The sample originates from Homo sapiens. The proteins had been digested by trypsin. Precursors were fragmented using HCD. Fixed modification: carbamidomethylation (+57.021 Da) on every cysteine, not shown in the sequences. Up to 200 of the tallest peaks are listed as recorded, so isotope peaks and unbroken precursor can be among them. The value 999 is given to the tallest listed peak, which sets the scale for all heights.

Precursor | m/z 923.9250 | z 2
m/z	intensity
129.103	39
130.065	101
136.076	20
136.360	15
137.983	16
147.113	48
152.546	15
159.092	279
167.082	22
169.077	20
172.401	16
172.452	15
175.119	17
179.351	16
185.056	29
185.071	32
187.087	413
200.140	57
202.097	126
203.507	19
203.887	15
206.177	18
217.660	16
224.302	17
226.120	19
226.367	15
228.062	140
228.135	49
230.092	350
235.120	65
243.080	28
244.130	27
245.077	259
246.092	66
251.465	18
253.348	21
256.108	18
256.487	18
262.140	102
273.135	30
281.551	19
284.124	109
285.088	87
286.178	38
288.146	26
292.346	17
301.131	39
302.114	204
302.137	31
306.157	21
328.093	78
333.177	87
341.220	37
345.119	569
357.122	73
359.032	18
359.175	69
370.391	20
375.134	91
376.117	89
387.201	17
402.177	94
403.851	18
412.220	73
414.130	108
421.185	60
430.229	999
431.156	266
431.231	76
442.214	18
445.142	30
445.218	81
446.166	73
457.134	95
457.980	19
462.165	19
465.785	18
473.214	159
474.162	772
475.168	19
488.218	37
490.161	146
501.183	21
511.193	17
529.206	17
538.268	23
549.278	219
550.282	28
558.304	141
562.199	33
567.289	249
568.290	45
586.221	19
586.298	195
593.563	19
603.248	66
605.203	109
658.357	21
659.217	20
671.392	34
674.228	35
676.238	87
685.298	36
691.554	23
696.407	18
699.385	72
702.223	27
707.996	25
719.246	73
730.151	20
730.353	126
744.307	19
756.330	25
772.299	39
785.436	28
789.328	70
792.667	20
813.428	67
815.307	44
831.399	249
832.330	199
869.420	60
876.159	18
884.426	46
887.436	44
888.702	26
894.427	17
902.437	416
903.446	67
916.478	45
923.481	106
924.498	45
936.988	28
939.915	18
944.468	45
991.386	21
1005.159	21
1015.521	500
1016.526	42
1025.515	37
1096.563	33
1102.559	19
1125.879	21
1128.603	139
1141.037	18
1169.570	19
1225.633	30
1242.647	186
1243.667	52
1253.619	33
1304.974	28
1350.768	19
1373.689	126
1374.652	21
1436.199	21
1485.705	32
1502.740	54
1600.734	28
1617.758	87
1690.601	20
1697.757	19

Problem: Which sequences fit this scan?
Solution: (+43.01)-WDEMNILATYHPADK
Assignment confidence: 0.99

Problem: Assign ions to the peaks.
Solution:
ion	m/z
y1	147.113
y2	262.140
y3	333.177
y4	430.229
y5	567.289
y6	730.353
y7	831.399
y8	902.437
y9	1015.521
y10	1128.603
y11	1242.647
y12	1373.689
y13	1502.740
y14	1617.758
b1	230.092
b2	345.119
b3	474.162
b4	605.203
b5	719.246
b6	832.330
y1-H2O	129.103
y2-H2O	244.130
y4-H2O	412.220
y5-H2O	549.278
y8-H2O	884.426
y13-NH3	1485.705
y14-NH3	1600.734
b5-NH3	702.223
b6-NH3	815.307
a1	202.097
a3	446.166
internal NI-CO	200.140
internal NI	228.135
internal HP	235.120
internal DE	245.077
internal MN	246.092
internal YH-CO	273.135
internal PAD	284.124
internal LAT	286.178
internal YH	301.131
internal HPA	306.157
internal NIL	341.220
internal EMN-H2O	357.122
internal MNI	359.175
internal EMN	375.134
internal DEM	376.117
internal TYH	402.177
internal HPAD	421.185
internal ATYH	473.214
internal EMNI	488.218
internal DEMN	490.161
imm Y	136.076
imm W	159.092
y4 iso1	431.231
b3 iso1	475.168
y5-H2O iso1	550.282
y5 iso1	568.290
y8 iso1	903.446
y9 iso1	1016.526